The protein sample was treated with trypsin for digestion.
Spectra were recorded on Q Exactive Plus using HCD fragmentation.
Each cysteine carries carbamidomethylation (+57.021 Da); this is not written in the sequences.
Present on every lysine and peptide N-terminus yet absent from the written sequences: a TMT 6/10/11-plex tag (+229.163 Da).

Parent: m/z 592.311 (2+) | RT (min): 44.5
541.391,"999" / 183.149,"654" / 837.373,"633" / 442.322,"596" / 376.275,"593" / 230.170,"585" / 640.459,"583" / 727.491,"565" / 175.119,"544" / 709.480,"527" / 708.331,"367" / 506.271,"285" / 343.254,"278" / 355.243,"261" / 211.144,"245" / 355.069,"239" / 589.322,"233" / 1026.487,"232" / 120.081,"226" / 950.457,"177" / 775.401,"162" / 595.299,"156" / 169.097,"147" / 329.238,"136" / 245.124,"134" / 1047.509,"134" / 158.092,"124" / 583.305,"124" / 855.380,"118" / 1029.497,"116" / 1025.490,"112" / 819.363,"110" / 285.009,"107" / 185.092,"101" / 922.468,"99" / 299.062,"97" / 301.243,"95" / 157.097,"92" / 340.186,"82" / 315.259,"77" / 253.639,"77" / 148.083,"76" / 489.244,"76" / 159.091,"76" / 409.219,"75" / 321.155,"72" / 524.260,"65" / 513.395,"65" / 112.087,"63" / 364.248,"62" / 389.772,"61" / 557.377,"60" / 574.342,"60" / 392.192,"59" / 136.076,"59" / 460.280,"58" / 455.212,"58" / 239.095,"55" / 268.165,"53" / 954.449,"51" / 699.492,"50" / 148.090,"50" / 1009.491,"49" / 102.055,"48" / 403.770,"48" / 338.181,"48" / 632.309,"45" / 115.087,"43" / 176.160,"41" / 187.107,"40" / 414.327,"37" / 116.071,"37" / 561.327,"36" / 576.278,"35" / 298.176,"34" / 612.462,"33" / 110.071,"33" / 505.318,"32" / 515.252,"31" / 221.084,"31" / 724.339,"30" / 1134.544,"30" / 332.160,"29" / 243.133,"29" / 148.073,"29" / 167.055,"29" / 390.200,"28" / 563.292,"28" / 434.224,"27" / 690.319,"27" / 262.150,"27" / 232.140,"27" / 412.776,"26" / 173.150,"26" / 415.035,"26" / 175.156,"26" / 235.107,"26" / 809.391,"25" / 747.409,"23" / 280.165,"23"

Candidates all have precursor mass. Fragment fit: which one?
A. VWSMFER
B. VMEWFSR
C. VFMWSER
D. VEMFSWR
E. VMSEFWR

B, i.e. VMEWFSR.

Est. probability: 0.99
Marked peaks:
ion	m/z
y1	175.119
y2	262.150
y3	409.219
y4	595.299
y5	724.339
y6	855.380
b1	329.238
b2	460.280
b3	589.322
b4	775.401
b5	922.468
b6	1009.491
y1-NH3	158.092
y2-NH3	245.124
y3-NH3	392.192
y6-H2O	837.373
a1	301.243
a3	561.327
a4	747.409
precursor-H2O++	583.305
Imm-E	102.055
Imm-R-NH3	112.087
Imm-F	120.081
Imm-W	159.091
whole tag	230.170
Probable second peptide in the scan: LVVVSPIEDSPAYR (3+, m/z 592.00): y2 338.181, b2 442.322, y4 506.271, b3 541.391, b4 640.459, y6 708.331, b5 727.491, y8 950.457, y9 1047.509, y10 1134.544